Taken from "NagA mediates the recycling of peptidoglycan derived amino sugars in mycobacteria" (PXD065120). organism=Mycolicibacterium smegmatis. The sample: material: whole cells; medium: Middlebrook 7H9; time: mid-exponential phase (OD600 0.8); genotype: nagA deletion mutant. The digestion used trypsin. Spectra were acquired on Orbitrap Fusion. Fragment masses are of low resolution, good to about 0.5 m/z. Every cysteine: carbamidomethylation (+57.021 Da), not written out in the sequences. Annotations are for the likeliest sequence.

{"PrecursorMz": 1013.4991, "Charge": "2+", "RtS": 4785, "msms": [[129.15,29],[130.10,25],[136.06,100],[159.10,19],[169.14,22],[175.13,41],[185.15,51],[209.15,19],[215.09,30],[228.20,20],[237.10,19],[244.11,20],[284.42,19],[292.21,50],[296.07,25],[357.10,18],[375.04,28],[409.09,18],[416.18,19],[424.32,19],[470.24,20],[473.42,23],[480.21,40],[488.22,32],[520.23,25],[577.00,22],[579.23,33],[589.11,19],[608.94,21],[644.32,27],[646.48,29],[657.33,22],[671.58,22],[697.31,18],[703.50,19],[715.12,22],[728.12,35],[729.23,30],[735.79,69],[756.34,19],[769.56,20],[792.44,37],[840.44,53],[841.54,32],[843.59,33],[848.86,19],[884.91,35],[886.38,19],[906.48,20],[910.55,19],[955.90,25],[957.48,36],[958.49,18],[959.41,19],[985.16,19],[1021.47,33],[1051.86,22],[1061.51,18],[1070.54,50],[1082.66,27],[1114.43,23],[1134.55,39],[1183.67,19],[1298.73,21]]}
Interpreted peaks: b2 at 129.15, imm. Y at 136.06, y1 at 175.13, b3 at 292.21, y3 at 409.09, y4 at 480.21, b5-H2O at 488.22, y5 at 579.23, y8 at 792.44, y10 at 1021.47, y11 at 1134.55
Peptide matches:
1. AGYLTGTDILNDGGVVASM[+15.9949]R (confidence 0.99)
Molecular formula: C85H140N24O31S; Calculated monoisotopic mass: 2024.9837 Da; Precursor error: -0.0 ppm; Protein match: Short-chain dehydrogenase/reductase SDR (MSMEI_6482, I7FVG4); Taxon: Mycolicibacterium smegmatis; Residues the ladder does not order: A1-G2, L4-I9, N11-D12, G13-V15, S18-M19